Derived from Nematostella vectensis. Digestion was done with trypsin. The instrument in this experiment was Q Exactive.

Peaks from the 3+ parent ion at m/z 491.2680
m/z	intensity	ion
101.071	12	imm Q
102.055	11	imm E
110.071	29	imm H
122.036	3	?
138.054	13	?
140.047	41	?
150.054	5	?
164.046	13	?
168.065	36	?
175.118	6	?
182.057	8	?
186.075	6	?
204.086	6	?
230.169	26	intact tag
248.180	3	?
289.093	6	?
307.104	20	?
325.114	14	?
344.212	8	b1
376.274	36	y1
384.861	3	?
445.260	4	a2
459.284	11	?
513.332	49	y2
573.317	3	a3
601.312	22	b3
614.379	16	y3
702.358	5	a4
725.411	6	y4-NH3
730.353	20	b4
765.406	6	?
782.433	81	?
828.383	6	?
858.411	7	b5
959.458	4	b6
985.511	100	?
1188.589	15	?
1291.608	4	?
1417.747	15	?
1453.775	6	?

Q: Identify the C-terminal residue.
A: K, lysine.

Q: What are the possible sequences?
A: [TMT6plex]-NEQEQTHK[TMT6plex]
Probability correct: 99%

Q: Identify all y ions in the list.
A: y1, y2 and y3.

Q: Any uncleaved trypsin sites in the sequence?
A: No site was missed.

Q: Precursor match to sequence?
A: theoretical_mz=491.2684; error=-0.7 ppm.